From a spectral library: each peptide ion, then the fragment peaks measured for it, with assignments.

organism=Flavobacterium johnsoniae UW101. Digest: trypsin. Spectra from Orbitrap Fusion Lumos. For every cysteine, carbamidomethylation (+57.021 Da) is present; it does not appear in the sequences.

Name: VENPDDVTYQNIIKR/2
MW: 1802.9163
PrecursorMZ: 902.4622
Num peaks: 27
165.486 14
172.042 14
172.413 13
175.118 26 y1
178.219 29
201.122 27 a2
229.118 33 b2
266.295 15
277.767 14
305.699 18
317.746 15
328.113 31 int. PDD
334.565 16
365.233 17
556.945 21
731.386 58 y12++
771.481 35 y6
788.406 21 y13++
806.199 19
934.545 31 y7
1035.592 100 y8
1112.840 18
1134.658 50 y9
1249.678 31 y10
1256.121 20
1364.714 26 y11
1461.759 60 y12
P(correct): 0.99

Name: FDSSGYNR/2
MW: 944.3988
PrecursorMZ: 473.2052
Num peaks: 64
102.054 2
112.086 2 imm. R-NH3
120.080 100 imm. F
127.086 2
128.106 1
129.102 6
130.086 2
136.075 4 imm. Y
147.076 2 int. SS-CO
147.112 2
158.092 2 y1-NH3
173.128 2
175.070 2 int. SS
175.118 12 y1
183.113 2
187.143 1
191.117 7
201.123 4
203.066 2 int. DS
214.081 2
215.139 1
217.097 20
235.107 27 a2
245.091 1 b2-H2O
255.066 5
255.108 2
263.102 25 b2
272.134 6 y2-NH3
278.112 2 int. YN
284.160 1
289.161 4 y2
308.124 2 int. SGY
348.193 2
350.133 2 b3
355.196 1
363.733 1
380.194 5
420.218 2
421.222 2
452.224 4 y3
459.303 3
492.220 1 y4-NH3
509.246 24 y4
579.250 2 y5-NH3
596.277 21 y5
633.621 1
643.426 3
646.332 2
647.287 1
653.300 2
665.299 5 y6-H2O
666.288 5 y6-NH3
683.309 83 y6
688.325 3
689.327 4
695.378 2
702.350 4
744.471 5
759.376 2
762.312 2
780.324 9 y7-H2O
798.335 41 y7
831.394 1
845.516 2
P(correct): 0.99